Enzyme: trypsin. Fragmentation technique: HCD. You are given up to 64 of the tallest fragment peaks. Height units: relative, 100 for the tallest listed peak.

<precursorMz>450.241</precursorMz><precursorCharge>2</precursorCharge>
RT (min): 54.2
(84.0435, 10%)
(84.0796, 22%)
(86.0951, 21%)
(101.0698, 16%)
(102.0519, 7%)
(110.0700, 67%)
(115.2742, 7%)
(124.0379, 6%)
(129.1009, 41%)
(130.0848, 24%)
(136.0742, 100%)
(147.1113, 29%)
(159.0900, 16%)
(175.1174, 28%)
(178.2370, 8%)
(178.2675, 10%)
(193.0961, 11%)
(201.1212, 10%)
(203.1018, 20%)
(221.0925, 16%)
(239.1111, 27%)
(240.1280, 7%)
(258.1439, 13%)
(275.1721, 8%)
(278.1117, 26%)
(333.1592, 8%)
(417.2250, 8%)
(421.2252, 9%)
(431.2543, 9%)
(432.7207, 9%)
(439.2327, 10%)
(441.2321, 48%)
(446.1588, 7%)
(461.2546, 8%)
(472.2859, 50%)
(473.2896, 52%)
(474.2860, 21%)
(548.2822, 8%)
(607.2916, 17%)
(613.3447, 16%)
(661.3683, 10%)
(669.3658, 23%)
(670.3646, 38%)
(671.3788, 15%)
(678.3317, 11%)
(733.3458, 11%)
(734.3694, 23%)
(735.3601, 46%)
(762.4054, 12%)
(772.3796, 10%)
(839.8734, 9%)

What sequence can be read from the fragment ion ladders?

The precursor appears at m/z 450.241 with charge 2+; its neutral mass is 898.467 Da.

y ladder, read from the C-terminal end, beginning with water plus a proton (19.018):
y1 147.1113: +128.0935 = K
y2 275.1721: +128.0608 = Q
y3 461.2546: +186.0825 = W
y4 548.2822: +87.0276 = S
y5 661.3683: +113.0861 = L/I
y6 762.4054: +101.0371 = T
What remains between the final y ion and the whole peptide (MH+)? 137.07 = H

The b-ion series, read from the N-terminus, with a start of 1.007 (one proton):
b2 239.1111: +238.1038 = perhaps H + T (order unknown)
b4 439.2327: +200.1216 = perhaps L/I + S, or T + V (order unknown)
MH+ less water exceeds the last b ion by 442.23, corresponding to an unresolved gap

The match is HTLSWQK (calculated mass 898.466 Da). The mass differences alone cannot distinguish L from I.

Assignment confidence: 99%
Fragment annotation:
147.1113	y(1)
275.1721	y(2)
461.2546	y(3)
548.2822	y(4)
661.3683	y(5)
762.4054	y(6)
239.1111	b(2)
439.2327	b(4)
129.1009	y(1)-H2O
130.0848	y(1)-NH3
258.1439	y(2)-NH3
421.2252	b(4)-H2O
607.2916	b(5)-H2O
735.3601	b(6)-H2O
441.2321	prec-H2O++
84.0435	imm. Q-NH3
84.0796	imm. K-NH3
86.0951	imm. L/I
101.0698	imm. Q
110.0700	imm. H
159.0900	imm. W